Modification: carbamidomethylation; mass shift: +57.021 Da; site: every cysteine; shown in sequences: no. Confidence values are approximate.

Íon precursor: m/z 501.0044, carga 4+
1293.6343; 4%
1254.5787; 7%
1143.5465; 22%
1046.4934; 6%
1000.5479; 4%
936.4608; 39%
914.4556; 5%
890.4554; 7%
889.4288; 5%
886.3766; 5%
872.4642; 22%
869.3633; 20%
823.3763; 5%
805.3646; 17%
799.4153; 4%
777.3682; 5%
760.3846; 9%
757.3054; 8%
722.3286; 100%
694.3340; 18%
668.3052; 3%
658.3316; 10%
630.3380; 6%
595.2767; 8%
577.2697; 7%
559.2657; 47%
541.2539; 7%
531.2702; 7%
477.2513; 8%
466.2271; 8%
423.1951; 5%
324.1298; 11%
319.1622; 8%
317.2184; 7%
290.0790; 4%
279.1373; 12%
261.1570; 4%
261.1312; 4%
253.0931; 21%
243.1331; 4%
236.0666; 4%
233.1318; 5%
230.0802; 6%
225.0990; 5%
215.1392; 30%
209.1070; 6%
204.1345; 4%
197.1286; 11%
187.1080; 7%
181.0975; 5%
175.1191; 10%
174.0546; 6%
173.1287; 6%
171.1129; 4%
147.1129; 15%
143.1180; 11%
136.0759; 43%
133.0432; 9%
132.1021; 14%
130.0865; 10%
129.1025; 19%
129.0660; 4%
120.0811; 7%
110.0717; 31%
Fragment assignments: y(1) = 147.11, y(3) = 317.22, y(4) = 477.25, y(11) = 1293.63, b(2) = 253.09, b(3) = 324.13, b(4) = 423.20, y(1)-H2O = 129.10, y(1)-NH3 = 130.09, y(8)-NH3++ = 466.23, b(6)-H2O = 577.27, a(2) = 225.10, Imm-H = 110.07, Imm-C(cam) = 133.04
Rank 1: DHAVATIHAHTQEICGLK
Confidence in the match: probable, 90%
Modifications: only the fixed ones; Chemical formula: C85H137N27O27S; Calculated monoisotopic mass: 1999.9898 Da; Error: -0.6 ppm; Intensity explained: 21%; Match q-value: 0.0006; Order not shown by the fragments: D1-H2, A5-I7, H8-I14, G16-L17

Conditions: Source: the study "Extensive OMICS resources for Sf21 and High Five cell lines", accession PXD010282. Organisms in this study: Spodoptera frugiperda and Trichoplusia ni. Digest: trypsin. Processing: isotope clusters collapsed and converted to charge 1; other peaks left as measured.